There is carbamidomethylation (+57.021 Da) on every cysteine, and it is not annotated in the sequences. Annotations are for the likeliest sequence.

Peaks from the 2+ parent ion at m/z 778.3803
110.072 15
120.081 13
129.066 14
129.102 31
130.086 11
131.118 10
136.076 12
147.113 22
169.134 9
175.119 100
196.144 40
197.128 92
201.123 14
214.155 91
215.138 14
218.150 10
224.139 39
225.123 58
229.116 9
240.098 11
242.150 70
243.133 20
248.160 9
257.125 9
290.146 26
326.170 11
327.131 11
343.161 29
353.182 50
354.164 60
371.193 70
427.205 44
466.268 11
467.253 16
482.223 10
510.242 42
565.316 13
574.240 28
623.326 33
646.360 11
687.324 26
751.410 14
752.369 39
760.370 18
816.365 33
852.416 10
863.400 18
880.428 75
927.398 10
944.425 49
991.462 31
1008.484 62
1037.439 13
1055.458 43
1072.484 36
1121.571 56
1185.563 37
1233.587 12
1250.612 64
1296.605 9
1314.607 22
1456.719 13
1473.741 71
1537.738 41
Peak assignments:
* 175.119 = y1 +R
* 290.146 = y2 +D
* 427.205 = y3 +H
* 574.240 = y4 +M(ox)
* 687.324 = y5 +I
* 816.365 = y6 +E
* 944.425 = y7 +Q
* 1072.484 = y8 +Q
* 1185.563 = y9 +I
* 1314.607 = y10 +E
* 242.150 = b2 +QL
* 371.193 = b3 +E
* 510.242 = y4-64
* 623.326 = y5-64
* 752.369 = y6-64
* 880.428 = y7-64
* 927.398 = y7-17
* 1008.484 = y8-64
* 1055.458 = y8-17
* 1121.571 = y9-64
* 1250.612 = y10-64
* 1296.605 = y10-18
* 224.139 = b2-18
* 225.123 = b2-17
* 353.182 = b3-18
* 354.164 = b3-17
* 466.268 = b4-18
* 467.253 = b4-17
* 852.416 = b7-17
* 214.155 = a2
* 215.138 = LE-28 internal
* 243.133 = LE internal
* 257.125 = QQ internal
* 110.072 = imm(H)
Interpretation: QLEIQQEIM(ox)HDR 50% / QLELQQEIM(ox)HDR 50%
The I/L forms fit the peaks equally well.
Measured neutral mass: 1554.746 Da

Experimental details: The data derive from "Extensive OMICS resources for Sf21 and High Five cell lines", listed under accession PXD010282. The study's record names Spodoptera frugiperda and Trichoplusia ni. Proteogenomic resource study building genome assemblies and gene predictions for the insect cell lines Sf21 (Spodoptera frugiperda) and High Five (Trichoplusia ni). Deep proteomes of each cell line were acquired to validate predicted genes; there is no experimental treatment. Conditions of this sample: strain: Sf21; material: cells; extract: tryptic peptides, high pH reversed-phase prefractionated; method: MaxQuant Andromeda peak list, HCD FTMS. The proteins underwent trypsin digestion. Multiply charged fragments may be listed at their singly charged m/z, since the data were charge-deconvoluted.